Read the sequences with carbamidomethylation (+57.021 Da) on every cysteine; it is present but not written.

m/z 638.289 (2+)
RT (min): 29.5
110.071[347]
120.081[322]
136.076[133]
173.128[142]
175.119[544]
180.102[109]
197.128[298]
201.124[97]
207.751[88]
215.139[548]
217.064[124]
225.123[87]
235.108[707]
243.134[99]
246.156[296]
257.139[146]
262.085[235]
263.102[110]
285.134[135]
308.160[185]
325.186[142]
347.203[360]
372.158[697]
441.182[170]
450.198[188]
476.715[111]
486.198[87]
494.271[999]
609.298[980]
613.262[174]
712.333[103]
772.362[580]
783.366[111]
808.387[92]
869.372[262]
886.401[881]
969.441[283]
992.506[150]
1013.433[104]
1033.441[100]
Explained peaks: y1+ +R = 175.119; y2+ +A = 246.156; y3+ +T = 347.203; y4+ +F = 494.271; y5+ +D = 609.298; y6+ +Y = 772.362; y7+ +N = 886.401; y8+ +M(ox) = 1033.441; b2+ +EL = 243.134; y7-NH3+ = 869.372; y8-CH4SO+ = 969.441; b2-H2O+ = 225.123; b3-H2O+ = 372.158; b4-H2O+ = 486.198; a2+ = 215.139; internal DF-CO = 235.108; internal M(ox)N = 262.085; internal DF = 263.102; immonium F = 120.081; immonium Y = 136.076
Possible peptides:
1. ELM(ox)NYDFTAR: firm
Chemical formula: C55H82N14O19S
Calculated monoisotopic mass: 1274.5601 Da
Matched intensity: 73%
Bond coverage: 8 of 9
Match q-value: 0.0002
Residues whose order the peaks leave open: E1-L2

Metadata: Protease used: trypsin. Acquisition: HCD on Q Exactive.